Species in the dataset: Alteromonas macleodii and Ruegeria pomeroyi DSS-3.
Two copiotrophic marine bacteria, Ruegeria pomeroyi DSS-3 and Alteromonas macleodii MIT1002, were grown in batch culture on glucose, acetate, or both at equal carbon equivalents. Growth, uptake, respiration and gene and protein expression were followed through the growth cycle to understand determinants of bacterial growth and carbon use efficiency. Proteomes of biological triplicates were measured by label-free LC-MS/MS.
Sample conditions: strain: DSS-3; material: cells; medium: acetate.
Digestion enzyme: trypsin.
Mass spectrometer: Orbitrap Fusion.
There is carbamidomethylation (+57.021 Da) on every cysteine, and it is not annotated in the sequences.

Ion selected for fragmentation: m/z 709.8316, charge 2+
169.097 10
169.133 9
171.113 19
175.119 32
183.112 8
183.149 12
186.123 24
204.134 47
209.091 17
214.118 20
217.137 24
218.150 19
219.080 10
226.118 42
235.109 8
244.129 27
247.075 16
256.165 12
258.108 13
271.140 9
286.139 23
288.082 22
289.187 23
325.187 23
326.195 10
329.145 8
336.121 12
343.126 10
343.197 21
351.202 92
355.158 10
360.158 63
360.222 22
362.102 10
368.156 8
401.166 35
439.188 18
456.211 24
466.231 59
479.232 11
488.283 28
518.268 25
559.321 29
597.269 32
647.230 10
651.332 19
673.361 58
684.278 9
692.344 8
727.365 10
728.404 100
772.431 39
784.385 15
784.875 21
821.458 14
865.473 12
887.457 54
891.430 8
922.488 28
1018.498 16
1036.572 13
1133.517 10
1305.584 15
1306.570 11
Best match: LGDDMDVNAGAAAAK, 99%
Precursor mass error: -1.5 ppm; Intensity explained: 33%; Bond coverage: 12 of 14; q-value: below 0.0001; Order taken from the database: G10-A11, A14-K15
Peak labels:
171.11  b2
214.12  internal AAA
218.15  y2
271.14  internal AGAA
286.14  b3
288.08  internal GDD
289.19  y3
329.15  internal DVN
343.20  y4-NH3
360.22  y4
362.10  internal DDM
401.17  b4
488.28  y6
559.32  y7
647.23  b6
673.36  y8
772.43  y9
887.46  y10
1018.50  y11
1133.52  y12
1305.58  y14